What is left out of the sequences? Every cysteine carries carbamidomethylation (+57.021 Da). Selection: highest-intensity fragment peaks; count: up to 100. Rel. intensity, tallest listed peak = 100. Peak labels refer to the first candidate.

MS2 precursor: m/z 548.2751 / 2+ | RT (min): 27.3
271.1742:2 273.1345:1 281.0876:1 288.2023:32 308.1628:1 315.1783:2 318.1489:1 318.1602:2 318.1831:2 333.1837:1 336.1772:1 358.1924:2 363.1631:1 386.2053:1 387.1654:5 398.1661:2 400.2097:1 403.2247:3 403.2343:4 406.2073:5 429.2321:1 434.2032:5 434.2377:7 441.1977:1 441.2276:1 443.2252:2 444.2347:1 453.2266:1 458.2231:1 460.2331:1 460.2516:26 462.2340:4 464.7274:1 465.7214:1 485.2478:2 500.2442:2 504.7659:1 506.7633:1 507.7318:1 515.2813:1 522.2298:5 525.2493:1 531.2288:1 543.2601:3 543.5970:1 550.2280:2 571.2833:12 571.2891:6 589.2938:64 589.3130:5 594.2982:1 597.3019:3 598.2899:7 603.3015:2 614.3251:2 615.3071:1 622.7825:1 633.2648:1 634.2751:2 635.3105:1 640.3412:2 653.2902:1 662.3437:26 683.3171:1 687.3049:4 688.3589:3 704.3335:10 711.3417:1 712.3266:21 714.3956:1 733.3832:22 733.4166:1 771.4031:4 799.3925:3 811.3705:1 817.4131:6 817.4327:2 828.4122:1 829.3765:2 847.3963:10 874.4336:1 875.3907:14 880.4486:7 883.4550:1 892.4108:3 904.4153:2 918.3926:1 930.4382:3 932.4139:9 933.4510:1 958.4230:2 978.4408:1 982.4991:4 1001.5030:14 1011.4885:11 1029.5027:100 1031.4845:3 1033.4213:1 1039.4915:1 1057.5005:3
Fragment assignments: 333.1837 (y_3); 434.2377 (y_4); 662.3437 (y_6); 733.3832 (y_7); 880.4486 (y_8); 504.7659 (y_10++); 363.1631 (b_4); 434.2032 (b_5); 315.1783 (y_3-H2O); 358.1924 (y_7-H2O++); 406.2073 (a_5)
Possible sequences:
* SGAFAIDTASR 0.90
Mods: none; Molecular formula: C46H74N14O17; Mass error: +0.0 ppm; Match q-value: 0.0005; From protein: Aspartate protease (CCNA_00508, A0A0H3C3W8); Measured neutral mass: 1094.536 Da

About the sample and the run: The biological material was derived from Caulobacter vibrioides NA1000. Experimental condition: strain: NA1000; material: whole cells. Proteins were proteolysed with trypsin. Source instrument: timsTOF Pro.